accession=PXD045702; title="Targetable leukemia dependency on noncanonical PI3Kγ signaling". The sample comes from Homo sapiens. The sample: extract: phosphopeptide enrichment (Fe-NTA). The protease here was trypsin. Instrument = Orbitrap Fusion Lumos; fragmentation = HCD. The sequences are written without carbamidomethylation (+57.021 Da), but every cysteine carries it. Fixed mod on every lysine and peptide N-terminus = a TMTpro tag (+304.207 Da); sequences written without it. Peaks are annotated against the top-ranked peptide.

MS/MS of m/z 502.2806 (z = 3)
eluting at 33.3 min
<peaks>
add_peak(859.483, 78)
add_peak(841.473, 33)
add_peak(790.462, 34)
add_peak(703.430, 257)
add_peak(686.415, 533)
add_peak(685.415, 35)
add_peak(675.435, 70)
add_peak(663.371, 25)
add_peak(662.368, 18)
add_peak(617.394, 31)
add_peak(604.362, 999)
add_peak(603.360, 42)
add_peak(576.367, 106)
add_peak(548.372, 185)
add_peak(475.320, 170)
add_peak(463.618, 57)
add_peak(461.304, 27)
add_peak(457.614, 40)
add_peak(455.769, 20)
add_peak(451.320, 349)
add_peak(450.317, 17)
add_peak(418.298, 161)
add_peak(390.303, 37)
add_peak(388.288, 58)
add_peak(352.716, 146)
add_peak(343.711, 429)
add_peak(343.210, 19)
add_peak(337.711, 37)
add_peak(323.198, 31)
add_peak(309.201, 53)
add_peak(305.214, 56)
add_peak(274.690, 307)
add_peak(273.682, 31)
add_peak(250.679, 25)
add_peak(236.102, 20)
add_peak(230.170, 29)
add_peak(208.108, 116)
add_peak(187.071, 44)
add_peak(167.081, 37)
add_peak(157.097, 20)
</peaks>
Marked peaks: y1 = 451.320 | y2 = 548.372 | y2^2 = 274.690 | b1 = 418.298 | b2 = 475.320 | b3 = 604.362 | b4 = 703.430 | b5 = 790.462 | y3-H3PO4 = 617.394 | y3-H3PO4^2 = 309.201 | y4-H3PO4^2 = 352.716 | b4-H2O = 685.415 | b6-H3PO4 = 859.483 | a1 = 390.303 | a3 = 576.367 | a4 = 675.435 | int. GE = 187.071 | whole tag = 305.214
Ranked matches:
- IGEVSS[Phospho]PK, probability 99%
Modifications: phosphorylation on S6
Explained intensity: 65%
Backbone bonds with an ion: 7 of 7
Taxon: Homo sapiens
Observed mass: 1503.820 Da